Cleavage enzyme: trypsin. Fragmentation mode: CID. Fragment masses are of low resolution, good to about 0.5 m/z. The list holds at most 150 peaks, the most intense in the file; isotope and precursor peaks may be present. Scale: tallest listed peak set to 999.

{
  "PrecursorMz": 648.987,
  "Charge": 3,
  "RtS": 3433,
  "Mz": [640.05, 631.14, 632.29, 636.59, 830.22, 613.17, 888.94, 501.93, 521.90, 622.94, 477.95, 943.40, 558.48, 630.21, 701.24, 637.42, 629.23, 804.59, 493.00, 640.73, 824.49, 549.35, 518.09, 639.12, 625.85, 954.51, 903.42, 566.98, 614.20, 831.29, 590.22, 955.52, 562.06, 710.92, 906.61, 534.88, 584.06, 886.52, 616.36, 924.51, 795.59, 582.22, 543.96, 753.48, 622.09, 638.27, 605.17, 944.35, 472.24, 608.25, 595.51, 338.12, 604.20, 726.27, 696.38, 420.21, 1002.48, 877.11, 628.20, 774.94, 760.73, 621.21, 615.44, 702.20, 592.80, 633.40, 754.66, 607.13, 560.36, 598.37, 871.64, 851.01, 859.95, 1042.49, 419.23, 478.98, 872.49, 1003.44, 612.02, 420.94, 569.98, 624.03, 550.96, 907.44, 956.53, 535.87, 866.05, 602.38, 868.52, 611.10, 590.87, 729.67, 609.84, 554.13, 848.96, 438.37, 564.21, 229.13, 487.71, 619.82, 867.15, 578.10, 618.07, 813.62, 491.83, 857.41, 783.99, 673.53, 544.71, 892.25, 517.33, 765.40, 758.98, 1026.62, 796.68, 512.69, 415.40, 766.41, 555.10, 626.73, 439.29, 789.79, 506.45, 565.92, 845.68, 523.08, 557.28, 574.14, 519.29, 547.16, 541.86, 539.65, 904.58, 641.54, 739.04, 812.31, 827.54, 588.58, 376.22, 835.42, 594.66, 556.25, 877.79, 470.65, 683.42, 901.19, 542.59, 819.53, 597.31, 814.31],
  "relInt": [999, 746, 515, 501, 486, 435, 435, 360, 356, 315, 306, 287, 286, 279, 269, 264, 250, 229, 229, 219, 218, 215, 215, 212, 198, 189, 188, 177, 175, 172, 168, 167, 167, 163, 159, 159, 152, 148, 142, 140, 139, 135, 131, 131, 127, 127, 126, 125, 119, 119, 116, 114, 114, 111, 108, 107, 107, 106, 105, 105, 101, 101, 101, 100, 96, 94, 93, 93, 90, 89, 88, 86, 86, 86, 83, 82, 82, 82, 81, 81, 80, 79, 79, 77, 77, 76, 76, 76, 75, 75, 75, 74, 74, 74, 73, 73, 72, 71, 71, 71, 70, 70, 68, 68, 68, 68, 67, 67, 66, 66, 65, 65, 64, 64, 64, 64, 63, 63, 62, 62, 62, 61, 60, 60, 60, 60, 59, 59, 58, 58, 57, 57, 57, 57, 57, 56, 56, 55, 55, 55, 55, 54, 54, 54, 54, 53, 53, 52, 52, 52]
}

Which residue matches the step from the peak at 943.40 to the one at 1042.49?
The spacing of 99.09 matches valine (V), whose residue mass is 99.07.

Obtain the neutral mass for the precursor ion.
1943.939 Da; that is (m/z − 1.00728) times 3.

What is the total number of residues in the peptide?
Peptide length = 17 residues.

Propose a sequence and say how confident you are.
EHAIANGPIVLEM(+15.99)DTYR
Est. probability: 0.99

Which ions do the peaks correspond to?
y2 or b3	338.12
b10²⁺	501.93
y8²⁺	521.90
y4	554.13
b11²⁺	558.48
b12²⁺	622.94
b13²⁺	696.38
y5	701.24
y5+i	702.20
y14²⁺ or b15²⁺	804.59
y6	830.22
y6+i	831.29
b9	903.42
b9+i	904.58
y7	943.40
y7+i	944.35
b10	1002.48
b10+i	1003.44
y8	1042.49

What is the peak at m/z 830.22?
m/z 830.22 is y6: the last 6 residues (EMDTYR), charge 1+.

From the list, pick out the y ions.
y4, y5, y6, y7 and y8.